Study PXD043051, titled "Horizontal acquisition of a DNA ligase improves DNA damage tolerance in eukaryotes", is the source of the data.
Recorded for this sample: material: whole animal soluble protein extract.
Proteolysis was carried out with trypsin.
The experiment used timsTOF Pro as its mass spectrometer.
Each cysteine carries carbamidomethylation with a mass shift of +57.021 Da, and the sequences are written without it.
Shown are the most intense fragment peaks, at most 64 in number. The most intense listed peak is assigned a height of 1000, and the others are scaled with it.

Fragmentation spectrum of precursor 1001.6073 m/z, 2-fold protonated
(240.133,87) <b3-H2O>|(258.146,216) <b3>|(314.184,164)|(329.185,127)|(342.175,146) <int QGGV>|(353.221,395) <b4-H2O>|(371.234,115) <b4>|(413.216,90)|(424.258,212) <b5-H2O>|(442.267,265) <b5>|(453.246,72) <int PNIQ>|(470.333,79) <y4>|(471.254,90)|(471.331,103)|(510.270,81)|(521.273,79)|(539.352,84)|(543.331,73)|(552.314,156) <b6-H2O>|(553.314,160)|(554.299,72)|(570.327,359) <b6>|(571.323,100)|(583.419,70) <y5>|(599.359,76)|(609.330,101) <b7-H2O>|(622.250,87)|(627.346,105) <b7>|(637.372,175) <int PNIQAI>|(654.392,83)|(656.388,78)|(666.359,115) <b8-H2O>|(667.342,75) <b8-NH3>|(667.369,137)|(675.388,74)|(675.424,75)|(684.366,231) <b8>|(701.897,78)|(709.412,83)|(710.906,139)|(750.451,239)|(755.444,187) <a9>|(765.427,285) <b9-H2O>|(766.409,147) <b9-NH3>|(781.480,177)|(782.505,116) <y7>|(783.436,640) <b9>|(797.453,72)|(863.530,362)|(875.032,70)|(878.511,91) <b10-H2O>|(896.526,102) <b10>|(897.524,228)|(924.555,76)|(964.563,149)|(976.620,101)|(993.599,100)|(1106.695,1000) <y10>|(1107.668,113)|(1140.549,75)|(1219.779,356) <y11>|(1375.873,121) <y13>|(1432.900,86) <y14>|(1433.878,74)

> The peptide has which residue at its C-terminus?
K, that is, lysine.

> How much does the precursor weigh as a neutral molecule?
Take the m/z, subtract 1.00728, multiply what remains by 2, and you get 2001.200 Da.

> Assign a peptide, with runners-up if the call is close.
{"GVTIAQGGVLPNIQAILLPK": 0.99}